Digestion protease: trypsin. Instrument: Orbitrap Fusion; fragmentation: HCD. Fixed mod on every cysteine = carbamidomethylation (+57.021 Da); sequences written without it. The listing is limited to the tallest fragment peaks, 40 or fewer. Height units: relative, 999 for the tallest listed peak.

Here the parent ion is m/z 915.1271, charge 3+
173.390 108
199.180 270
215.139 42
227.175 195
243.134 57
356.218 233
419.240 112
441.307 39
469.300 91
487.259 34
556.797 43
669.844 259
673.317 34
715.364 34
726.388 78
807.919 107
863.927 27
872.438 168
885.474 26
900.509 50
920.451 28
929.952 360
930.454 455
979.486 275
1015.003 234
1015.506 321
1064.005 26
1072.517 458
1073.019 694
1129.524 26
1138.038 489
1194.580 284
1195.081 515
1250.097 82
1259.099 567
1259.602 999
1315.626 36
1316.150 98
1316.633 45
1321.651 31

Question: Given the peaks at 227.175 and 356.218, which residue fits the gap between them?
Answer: The match is glutamate (E): gap 129.043, residue mass 129.043.

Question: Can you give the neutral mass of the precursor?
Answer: 2742.359 Da, obtained as 3 × (m/z − 1.00728).

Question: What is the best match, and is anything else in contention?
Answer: IIELMDAVDEYIPEPDRPLDRPF, 99%

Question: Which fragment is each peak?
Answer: 419.240 y3; 900.509 y7; 556.797 y9^2; 669.844 y11^2; 726.388 y12^2; 807.919 y13^2; 872.438 y14^2; 929.952 y15^2; 979.486 y16^2; 1015.003 y17^2; 1072.517 y18^2; 1138.038 y19^2; 1194.580 y20^2; 1259.099 y21^2; 227.175 b2; 356.218 b3; 469.300 b4; 715.364 b6; 885.474 b8; 1321.651 y11-17; 863.927 y14-17^2; 1064.005 y18-17^2; 1250.097 y21-18^2; 199.180 a2; 441.307 a4; 215.139 int. IE-28; 243.134 int. IE; 487.259 int. IELM; 930.454 y15^2 iso1; 1015.506 y17^2 iso1; 1073.019 y18^2 iso1; 1195.081 y20^2 iso1; 1259.602 y21^2 iso1

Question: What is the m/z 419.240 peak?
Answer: m/z 419.240 is y3: the last 3 residues (RPF), charge 1+.

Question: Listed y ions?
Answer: y3, y7, y9, y11, y12, y13, y14, y15, y16, y17, y18, y19, y20 and y21.